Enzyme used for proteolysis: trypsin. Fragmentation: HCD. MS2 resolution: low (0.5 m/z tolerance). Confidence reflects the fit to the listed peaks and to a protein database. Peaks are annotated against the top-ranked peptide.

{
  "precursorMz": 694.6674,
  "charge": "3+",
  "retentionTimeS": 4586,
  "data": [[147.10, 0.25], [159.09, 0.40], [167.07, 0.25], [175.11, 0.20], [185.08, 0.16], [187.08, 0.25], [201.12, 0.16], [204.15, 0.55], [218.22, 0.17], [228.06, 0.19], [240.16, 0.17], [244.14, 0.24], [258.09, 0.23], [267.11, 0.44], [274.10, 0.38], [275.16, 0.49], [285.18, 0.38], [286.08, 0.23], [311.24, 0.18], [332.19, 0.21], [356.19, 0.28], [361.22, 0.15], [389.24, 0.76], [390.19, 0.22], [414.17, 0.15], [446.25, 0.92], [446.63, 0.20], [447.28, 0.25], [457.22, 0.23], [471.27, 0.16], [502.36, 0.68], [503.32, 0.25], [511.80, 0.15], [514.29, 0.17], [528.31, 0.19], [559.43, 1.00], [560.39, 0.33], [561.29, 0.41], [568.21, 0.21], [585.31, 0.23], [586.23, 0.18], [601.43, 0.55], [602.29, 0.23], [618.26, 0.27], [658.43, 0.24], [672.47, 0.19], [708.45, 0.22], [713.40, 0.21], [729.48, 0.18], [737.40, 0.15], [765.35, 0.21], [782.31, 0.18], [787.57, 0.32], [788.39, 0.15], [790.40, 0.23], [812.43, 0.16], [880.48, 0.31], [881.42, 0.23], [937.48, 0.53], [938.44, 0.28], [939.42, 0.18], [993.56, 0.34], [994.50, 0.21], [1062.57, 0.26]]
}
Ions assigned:
y1 147.10
y2 218.22
y3 332.19
y4 389.24
y5 502.36
y6 601.43
y7 672.47
y8 787.57
b4 618.26
b5 765.35
b7 937.48
a5 737.40
y4 13C 390.19
y5 13C 503.32
y6 13C 602.29
y8 13C 788.39
b7 13C 938.44
Rank 1: [Carbamidomethyl]-FFEHFGDLSSADAVLGNAK
Estimated confidence: 45%
Next best: FFEH[Carbamidomethyl]FGDLSSADAVLGNAK (prob. 10%); FFEHFGD[Carbamidomethyl]LSSADAVLGNAK (prob. 10%)
These differ only in where the modification sits.
Observed mass: 2080.980 Da